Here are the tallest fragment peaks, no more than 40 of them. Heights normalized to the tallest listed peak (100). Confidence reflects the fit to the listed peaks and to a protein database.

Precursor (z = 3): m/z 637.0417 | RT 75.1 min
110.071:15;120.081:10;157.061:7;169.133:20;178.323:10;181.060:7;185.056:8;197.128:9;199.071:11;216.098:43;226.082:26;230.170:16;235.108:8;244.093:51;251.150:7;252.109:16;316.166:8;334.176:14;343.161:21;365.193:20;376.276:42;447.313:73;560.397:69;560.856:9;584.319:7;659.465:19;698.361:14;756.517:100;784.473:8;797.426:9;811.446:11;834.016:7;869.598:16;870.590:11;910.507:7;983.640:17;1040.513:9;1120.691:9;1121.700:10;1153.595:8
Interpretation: NEVSFVIHNLPVLAK(tmt)
Confidence in the match: firm
Other possibilities: n/a
Modifications: a TMT 6/10/11-plex tag on K15
Formula: C86[13C]4H146N21[15N]O23
Theoretical neutral mass: 1908.1036 Da
Intensity explained: 83%
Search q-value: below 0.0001
Fragment annotation:
ion	m/z
y1	376.28
y2	447.31
y3	560.40
y4	659.47
y5	756.52
y6	869.60
y7	983.64
y8++	560.86
b2	244.09
b3	343.16
b9	1040.51
b10	1153.60
b2-H2O	226.08
a2	216.10
internal PV-CO	169.13
internal PV	197.13
internal SF	235.11
internal IH	251.15
internal HN	252.11
internal VSF-H2O	316.17
internal VSF	334.18
internal IHN	365.19
immonium H	110.07
immonium F	120.08
whole tag	230.17

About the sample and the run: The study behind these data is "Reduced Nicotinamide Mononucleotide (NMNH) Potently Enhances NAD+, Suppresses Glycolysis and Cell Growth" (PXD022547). Sample organism: Homo sapiens. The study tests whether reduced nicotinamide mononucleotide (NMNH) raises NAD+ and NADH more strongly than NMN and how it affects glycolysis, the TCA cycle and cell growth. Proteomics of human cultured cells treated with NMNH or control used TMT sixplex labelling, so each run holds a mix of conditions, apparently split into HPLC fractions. Experimental condition: material: cultured cells. Protease used: trypsin. Setup: Orbitrap Fusion Lumos, HCD.